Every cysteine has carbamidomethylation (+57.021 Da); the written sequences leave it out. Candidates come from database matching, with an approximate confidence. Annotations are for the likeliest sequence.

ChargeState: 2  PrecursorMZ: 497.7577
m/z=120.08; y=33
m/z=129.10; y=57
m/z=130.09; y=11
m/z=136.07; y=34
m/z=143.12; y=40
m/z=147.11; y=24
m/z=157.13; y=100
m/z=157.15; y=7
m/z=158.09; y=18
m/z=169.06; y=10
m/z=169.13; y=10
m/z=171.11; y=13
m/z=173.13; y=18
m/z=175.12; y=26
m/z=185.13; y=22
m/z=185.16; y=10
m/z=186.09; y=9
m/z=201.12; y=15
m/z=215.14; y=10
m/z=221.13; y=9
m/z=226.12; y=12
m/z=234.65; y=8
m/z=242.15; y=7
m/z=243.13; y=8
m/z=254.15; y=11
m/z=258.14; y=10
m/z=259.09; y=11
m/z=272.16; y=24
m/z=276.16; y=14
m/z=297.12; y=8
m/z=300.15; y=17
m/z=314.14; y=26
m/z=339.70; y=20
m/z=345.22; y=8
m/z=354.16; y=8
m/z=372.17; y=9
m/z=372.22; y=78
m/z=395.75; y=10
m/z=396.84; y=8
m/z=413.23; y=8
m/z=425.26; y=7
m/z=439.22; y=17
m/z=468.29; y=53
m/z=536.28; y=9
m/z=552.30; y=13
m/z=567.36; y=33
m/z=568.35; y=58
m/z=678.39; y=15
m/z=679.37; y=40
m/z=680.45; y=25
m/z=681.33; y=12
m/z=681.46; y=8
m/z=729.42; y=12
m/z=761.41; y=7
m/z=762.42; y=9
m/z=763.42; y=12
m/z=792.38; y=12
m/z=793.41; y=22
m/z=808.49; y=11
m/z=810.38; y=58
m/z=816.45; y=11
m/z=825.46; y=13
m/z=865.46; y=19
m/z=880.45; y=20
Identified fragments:
mz,ion
147.11,y1 +K
276.16,y2 +E
439.22,y3 +Y
552.30,y4 +L
681.33,y5 +E
810.38,y6 +E
185.13,b2 +AL
129.10,y1-H2O
130.09,y1-NH3
258.14,y2-H2O
792.38,y6-H2O
157.13,a2
136.07,Imm-Y
Shortlist: {"ALEELYEK": "confident"}
Monoisotopic mass: 993.5019 Da; Error: -1.0 ppm; Share of listed intensity explained: 30%; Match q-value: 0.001; Taxon: Caenorhabditis elegans; Precursor neutral mass: 993.501 Da; Residues whose order the peaks leave open: A1-L2

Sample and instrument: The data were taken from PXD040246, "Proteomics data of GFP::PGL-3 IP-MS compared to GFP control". Sampled organism(s): Caenorhabditis elegans. Sample conditions: material: embryos; treatment: heat stress (26 °C); extract: GFP-Trap immunoprecipitation. Enzyme: trypsin. Acquired on Orbitrap Exploris 480 with HCD.